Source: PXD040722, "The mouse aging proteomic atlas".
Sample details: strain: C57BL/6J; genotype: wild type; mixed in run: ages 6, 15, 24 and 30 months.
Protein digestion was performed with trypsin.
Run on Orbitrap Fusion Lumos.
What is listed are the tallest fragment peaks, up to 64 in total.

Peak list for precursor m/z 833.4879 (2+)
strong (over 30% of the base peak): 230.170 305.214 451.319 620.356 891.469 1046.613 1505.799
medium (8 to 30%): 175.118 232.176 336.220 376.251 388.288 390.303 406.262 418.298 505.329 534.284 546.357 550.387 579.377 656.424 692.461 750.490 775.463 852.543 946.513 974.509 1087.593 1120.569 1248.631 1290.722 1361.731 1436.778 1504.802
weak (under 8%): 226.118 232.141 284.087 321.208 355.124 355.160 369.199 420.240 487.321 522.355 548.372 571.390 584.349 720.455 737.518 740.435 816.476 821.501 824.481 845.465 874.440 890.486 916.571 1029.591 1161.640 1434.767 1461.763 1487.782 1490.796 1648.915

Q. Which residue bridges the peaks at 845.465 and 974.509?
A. The gap equals 129.044 and corresponds to glutamate (E), which has a residue mass of 129.043.

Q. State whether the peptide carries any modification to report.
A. Yes, specifically a TMTpro tag on the N-terminus and a TMTpro tag on K9.

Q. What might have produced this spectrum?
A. [+304.2071]-TVDPQELQK[+304.2071]
How sure: confident

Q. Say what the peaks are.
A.
305.21 whole tag
355.16 internal PQE
406.26 b(1)
451.32 y(1)
487.32 b(2)-H2O
505.33 b(2)
579.38 y(2)
620.36 b(3)
692.46 y(3)
821.50 y(4)
824.48 precursor-H2O^2
845.47 b(5)
946.51 a(6)
974.51 b(6)
1029.59 y(6)-NH3
1046.61 y(6)
1087.59 b(7)
1161.64 y(7)

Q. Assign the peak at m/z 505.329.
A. The peak at m/z 505.329 is assigned to b(2), which represents the first 2 residues (TV), charge 1+.